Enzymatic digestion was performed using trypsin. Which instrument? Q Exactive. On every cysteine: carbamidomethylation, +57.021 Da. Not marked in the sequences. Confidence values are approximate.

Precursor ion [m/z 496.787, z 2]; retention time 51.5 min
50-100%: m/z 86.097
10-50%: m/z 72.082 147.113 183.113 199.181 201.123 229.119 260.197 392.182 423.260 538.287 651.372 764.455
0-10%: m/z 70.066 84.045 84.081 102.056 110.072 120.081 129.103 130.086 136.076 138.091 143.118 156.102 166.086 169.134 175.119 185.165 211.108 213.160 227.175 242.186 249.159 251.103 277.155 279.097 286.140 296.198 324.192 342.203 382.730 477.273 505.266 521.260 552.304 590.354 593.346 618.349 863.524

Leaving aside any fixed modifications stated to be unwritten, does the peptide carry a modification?
Modifications to report: none.

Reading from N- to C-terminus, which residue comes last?
Lysine, i.e. K.

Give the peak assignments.
- y1 +K, 147.113
- y3 +IY, 423.260
- y4 +D, 538.287
- y5 +L, 651.372
- y6 +L, 764.455
- y6++, 382.730
- b2 +ID, 229.119
- b3 +L, 342.203
- y1-H2O, 129.103
- y1-NH3, 130.086
- y4-NH3, 521.260
- b2-H2O, 211.108
- b3-H2O, 324.192
- b5-H2O, 552.304
- a2, 201.123
- LL-CO internal, 199.181
- LL internal, 227.175
- IY-CO internal, 249.159
- IY internal, 277.155
- DIY internal, 392.182
- LDIY internal, 505.266
- immonium K-NH3, 84.081
- immonium L/I, 86.097
- immonium Y, 136.076

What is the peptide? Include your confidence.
{"IDLLDIYK": 0.95}

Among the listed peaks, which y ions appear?
y1, y3, y4, y5 and y6.

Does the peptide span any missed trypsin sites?
Missed cleavages: none.

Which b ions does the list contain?
b2 and b3.